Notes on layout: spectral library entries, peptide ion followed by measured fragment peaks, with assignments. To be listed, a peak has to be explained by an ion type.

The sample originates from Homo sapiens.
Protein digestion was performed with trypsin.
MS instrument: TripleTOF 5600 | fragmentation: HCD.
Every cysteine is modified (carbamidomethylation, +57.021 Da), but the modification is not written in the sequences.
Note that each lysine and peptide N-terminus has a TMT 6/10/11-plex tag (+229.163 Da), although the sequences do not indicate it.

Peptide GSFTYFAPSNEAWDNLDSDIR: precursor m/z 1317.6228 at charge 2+
120.081;5 imm F
136.076;5 imm Y
158.093;9 y1-NH3
159.092;4 imm W
169.098;4 internal-AP
175.119;35 y1
230.078;4 internal-DN
230.170;62 whole tag
287.193;12 b1
288.203;100 y2
299.138;6 internal-PSN
346.230;13 a2
374.224;24 b2
490.263;17 y4
493.300;24 a3
521.293;21 b3
594.346;15 a4
622.341;36 b4
757.410;19 a5
767.393;12 b5-H2O
785.406;31 b5
832.419;15 y7
904.478;17 a6
932.475;18 b6
1003.513;9 b7
1004.519;10 b7 isotope
Confidence: 0.99

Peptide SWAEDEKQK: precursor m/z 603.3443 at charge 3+
159.092;5 imm W
230.170;100 whole tag
289.206;4 a1
317.203;11 b1
376.277;26 y1
475.286;4 a2
487.314;4 y2-NH3
495.824;8 y4^2
503.285;5 b2
574.318;6 b3
653.376;8 y7^2
703.364;4 b4
746.415;5 y8^2
818.397;8 b5
Confidence: 0.99

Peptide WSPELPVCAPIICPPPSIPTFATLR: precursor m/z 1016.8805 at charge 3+
120.081;13 imm F
133.043;11 imm C(cam)
167.082;7 internal-SP-H2O
167.117;5 internal-PP-CO
169.097;6 internal-AP
169.133;15 internal-PV-CO
175.119;20 y1
183.149;32 internal-LP-CO
185.092;8 internal-SP
195.113;7 internal-PP
197.128;9 internal-PV
199.107;5 internal-PT
211.144;30 internal-LP
230.170;54 whole tag
282.145;7 internal-PPS
324.228;7 internal-PII
357.160;13 internal-PVC
388.255;5 a1
395.229;9 internal-PPSI
416.250;21 b1
428.197;6 internal-PVCA
475.287;6 a2
492.282;5 internal-PPPSI
503.282;36 b2
701.384;14 a4
729.378;75 b4
788.429;5 y7-NH3
805.457;41 y7
814.464;25 a5
842.461;100 b5
939.510;7 b6
1005.571;6 y9
1010.583;5 a7
1038.580;12 b7
1102.623;26 y10
1170.618;7 a8
1182.643;5 y11-NH3
1198.619;12 b8
1199.663;23 y11
1269.647;12 b9
1279.706;5 y12-NH3
1296.729;47 y12
1456.752;10 y13
Confidence: 0.99

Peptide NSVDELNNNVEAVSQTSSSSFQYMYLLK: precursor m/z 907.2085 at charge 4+
120.081;34 imm F
136.076;25 imm Y
230.171;100 whole tag
317.147;7 internal-SQT
376.278;60 y1
431.246;8 b2
489.363;36 y2
502.325;7 a3
530.318;16 b3
602.449;19 y3
645.347;32 b4
746.400;6 y10-NH3^2
756.377;5 b5-H2O
765.513;21 y4
774.388;43 b5
859.475;6 a6
887.472;26 b6
896.555;9 y5
1001.517;15 b7
1059.617;6 y6
1457.710;5 b11
Confidence: 0.99

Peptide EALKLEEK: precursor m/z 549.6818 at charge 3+
230.170;100 whole tag
331.219;11 a1
359.214;18 b1
376.277;29 y1
402.256;5 a2
430.251;16 b2
450.801;7 b4^2
505.320;12 y2
507.343;5 b5^2
543.335;12 b3
571.865;7 b6^2
609.400;5 y6^2
634.364;12 y3
636.386;6 b7^2
644.917;12 y7^2
Confidence: 0.99

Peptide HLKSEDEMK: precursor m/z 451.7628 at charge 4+
110.072;9 imm H
184.119;10 b1^2
189.087;4 internal-SE-CO
217.082;6 internal-SE
230.171;100 whole tag
279.862;7 b3^3
308.873;5 b4^3
339.235;12 a1
367.230;63 b1
376.277;93 y1
390.230;8 b6^3
419.290;26 b3^2
462.806;8 b4^2
480.314;8 b2
507.317;35 y2
527.328;10 b5^2
575.835;4 b6-H2O^2
584.841;42 b6^2
618.348;9 y3-H2O
636.360;8 y3
649.363;5 b7^2
689.369;7 internal-KSED
751.387;3 y4
Confidence: 0.99